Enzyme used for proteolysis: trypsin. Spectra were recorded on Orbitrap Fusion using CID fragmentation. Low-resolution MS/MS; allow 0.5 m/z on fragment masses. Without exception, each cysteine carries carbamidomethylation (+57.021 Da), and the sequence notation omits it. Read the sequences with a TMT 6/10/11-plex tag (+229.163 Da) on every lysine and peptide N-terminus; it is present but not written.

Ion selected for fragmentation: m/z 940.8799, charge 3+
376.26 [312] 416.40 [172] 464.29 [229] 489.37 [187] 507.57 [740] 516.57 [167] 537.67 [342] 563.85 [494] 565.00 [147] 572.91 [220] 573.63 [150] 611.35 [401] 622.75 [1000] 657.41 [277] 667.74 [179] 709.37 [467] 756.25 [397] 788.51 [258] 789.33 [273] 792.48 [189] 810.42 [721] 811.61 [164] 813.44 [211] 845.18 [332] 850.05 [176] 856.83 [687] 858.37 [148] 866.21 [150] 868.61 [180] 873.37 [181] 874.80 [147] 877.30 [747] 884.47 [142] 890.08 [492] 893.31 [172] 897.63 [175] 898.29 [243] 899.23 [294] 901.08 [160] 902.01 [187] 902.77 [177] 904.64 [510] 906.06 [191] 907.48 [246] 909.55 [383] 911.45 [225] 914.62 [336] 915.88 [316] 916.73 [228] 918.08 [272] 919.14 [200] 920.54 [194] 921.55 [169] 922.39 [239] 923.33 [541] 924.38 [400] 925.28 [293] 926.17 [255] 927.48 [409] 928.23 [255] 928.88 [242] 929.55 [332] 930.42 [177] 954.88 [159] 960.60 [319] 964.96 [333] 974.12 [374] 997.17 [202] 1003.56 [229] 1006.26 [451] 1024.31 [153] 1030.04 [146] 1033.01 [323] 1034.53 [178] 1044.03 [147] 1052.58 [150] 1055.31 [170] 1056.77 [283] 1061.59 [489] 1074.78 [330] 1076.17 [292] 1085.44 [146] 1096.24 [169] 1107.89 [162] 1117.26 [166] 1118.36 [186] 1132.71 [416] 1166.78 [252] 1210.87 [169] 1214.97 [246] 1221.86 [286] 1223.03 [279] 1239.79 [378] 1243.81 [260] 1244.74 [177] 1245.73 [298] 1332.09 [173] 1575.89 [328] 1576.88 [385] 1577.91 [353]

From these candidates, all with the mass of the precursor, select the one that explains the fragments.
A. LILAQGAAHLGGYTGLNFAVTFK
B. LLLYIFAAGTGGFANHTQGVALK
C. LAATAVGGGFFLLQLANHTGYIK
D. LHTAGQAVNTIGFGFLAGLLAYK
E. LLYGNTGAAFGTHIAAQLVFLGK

Option C.

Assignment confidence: 99%
Fragment ions:
376.26: y1
489.37: y2
709.37: y4
810.42: y5
1061.59: y7
1132.71: y8
1245.73: y9
1033.01: y17 2+
1118.36: y19 2+
1239.79: y22 2+
657.41: b5
813.44: b7
927.48: b9
611.35: b11 2+
667.74: b12 2+
1575.89: b14
788.51: b14 2+
845.18: b15 2+
1006.26: b18 2+
1056.77: b19 2+
1166.78: b21 2+
997.17: b18-H2O 2+
1076.17: b20-H2O 2+
811.61: y5 iso1
1576.88: b14 iso1